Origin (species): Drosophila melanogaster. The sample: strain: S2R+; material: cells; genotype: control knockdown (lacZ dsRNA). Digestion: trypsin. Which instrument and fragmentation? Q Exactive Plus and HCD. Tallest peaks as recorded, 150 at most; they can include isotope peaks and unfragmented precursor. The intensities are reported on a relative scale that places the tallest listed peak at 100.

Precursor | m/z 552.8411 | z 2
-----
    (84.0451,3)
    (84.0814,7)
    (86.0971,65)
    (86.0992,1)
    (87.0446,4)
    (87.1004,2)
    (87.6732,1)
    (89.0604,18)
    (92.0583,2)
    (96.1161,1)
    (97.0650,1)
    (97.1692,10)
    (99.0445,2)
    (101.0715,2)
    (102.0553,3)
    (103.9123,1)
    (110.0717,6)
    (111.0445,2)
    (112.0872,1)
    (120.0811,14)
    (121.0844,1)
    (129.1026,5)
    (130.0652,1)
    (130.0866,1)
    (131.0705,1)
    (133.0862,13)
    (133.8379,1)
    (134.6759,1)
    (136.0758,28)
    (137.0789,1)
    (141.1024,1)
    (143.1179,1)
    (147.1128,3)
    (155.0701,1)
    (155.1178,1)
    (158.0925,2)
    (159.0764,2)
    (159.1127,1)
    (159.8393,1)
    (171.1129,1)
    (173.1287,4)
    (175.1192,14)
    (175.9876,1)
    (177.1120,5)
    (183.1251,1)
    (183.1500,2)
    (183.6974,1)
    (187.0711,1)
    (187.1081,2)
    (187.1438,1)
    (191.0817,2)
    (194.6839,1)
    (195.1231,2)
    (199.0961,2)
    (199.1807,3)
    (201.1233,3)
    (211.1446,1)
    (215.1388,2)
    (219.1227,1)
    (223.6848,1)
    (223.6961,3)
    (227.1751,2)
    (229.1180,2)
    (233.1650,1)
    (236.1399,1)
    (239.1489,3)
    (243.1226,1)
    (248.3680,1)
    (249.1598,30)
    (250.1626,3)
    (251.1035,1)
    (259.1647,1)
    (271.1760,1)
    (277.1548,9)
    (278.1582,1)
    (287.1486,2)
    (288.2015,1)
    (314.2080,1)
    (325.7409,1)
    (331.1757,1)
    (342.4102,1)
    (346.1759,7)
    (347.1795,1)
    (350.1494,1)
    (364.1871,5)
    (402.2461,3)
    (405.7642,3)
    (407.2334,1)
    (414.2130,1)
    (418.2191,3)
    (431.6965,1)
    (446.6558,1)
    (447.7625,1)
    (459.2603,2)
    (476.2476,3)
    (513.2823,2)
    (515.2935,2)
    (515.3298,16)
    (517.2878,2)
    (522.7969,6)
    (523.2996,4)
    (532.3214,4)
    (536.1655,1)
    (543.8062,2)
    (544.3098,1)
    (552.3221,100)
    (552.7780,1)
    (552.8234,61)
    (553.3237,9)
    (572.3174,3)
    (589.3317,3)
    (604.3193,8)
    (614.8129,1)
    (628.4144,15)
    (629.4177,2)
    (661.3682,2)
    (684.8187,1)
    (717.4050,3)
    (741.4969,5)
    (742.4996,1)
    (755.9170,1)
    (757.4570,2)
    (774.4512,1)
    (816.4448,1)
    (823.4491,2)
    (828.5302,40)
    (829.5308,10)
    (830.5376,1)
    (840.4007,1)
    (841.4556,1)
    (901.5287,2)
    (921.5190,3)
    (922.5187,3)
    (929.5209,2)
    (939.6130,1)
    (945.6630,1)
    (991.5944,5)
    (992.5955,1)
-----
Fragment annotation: 175.12 y1+ +R; 288.20 y2+ +L; 402.25 y3+ +N; 515.33 y4+ +L; 628.41 y5+ +I; 741.50 y6+ +L; 828.53 y7+ +S; 991.59 y8+ +Y; 277.15 b2+ +LY; 364.19 b3+ +S; 158.09 y1-NH3+; 271.18 y2-NH3+; 405.76 y7-H2O++; 346.18 b3-H2O+; 459.26 b4-H2O+; 249.16 a2+; 173.13 internal SL-CO; 199.18 internal LI-CO; 201.12 internal SL; 227.18 internal LI; 251.10 internal YS; 314.21 internal SLI; 86.10 immonium L/I; 112.09 immonium R-NH3; 136.08 immonium Y; 87.10 immonium L/I 13C; 137.08 immonium Y 13C; 250.16 a2+ 13C; 278.16 b2+ 13C; 347.18 b3-H2O+ 13C; 629.42 y5+ 13C; 742.50 y6+ 13C; 829.53 y7+ 13C; 830.54 y7+ 13C2; 992.60 y8+ 13C
Likeliest peptide: LYSLILNLR - 0.99
Mods: none
Chemical formula: C52H89N13O13
Theoretical neutral mass: 1103.6703 Da
Matched intensity: 41%
Bond coverage: 8 of 8
Taxon: Drosophila melanogaster
Measured neutral mass: 1103.668 Da